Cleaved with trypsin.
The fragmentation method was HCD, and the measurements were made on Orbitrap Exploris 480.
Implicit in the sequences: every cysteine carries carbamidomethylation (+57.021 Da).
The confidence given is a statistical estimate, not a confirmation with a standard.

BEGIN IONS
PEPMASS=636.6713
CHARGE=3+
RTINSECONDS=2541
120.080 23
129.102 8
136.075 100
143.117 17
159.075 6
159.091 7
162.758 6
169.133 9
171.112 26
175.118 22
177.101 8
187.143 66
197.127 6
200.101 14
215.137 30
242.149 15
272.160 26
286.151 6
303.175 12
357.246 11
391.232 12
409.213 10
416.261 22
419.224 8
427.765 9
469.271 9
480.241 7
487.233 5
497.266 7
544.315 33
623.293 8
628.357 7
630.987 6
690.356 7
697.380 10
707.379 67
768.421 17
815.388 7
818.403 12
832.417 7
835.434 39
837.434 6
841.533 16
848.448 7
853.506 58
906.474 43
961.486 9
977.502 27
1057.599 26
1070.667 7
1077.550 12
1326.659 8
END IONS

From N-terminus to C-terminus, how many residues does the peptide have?
It contains 17 residues.

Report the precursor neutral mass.
Neutral mass = 3 × (m/z − 1.00728) = 1906.992 Da.

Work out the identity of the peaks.
y1 175.118 | y2 303.175 | y3 416.261 | y4 544.315 | y5 707.379 | y6 835.434 | y7 906.474 | y8 977.502 | y11 1326.659 | b2 171.112 | b3 242.149 | b5 469.271 | b7 697.380 | b8 768.421 | y2-17 286.151 | y5-17 690.356 | y6-17 818.403 | a2 143.117 | precursor-17^3 630.987 | internal AQ 200.101 | Imm-Y 136.075

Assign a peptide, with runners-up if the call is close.
VAALNIDAYAAQYQIQR
Confidence in the match: 99%
Other possibilities: none close

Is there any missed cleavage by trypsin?
There are none.